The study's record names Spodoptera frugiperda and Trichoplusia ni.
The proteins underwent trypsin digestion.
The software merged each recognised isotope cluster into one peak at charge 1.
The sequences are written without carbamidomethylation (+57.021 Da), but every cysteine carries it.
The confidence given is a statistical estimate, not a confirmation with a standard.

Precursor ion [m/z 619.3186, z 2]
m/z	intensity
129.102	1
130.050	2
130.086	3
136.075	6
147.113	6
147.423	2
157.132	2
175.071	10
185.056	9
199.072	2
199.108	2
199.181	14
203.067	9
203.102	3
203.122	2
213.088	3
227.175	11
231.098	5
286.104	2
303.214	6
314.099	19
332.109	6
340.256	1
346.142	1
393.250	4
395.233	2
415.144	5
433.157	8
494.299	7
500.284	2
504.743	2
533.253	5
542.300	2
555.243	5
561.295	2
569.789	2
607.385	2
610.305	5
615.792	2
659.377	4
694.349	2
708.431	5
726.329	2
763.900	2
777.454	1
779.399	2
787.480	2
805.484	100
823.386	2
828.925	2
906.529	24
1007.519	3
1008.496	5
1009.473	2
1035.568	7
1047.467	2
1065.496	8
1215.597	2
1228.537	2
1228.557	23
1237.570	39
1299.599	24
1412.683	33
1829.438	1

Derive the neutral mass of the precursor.
1236.623 Da, found by subtracting 1.00728 from the m/z and multiplying the difference by 2.

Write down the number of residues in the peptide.
Peptide length = 11 residues.

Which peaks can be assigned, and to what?
147.113 → y1 +K
393.250 → y3 +FV
494.299 → y4 +T
607.385 → y5 +L
708.431 → y6 +T
805.484 → y7 +P
906.529 → y8 +T
1035.568 → y9 +E
203.067 → b2 +DS
332.109 → b3 +E
433.157 → b4 +T
129.102 → y1-H2O
130.086 → y1-NH3
787.480 → y7-H2O
185.056 → b2-H2O
314.099 → b3-H2O
415.144 → b4-H2O
726.329 → b7-H2O
175.071 → a2
199.108 → int. TP
203.102 → int. ET-CO
213.088 → int. ET-H2O
231.098 → int. ET
659.377 → int. PTLTFV

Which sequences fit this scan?
DSETPTLTFVK
Est. probability: 99%

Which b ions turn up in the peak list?
b2, b3 and b4.

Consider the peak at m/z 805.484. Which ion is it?
The ion observed at m/z 805.484 is y7. It represents the last 7 residues (PTLTFVK), charge 1+.

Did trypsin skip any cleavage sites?
Zero.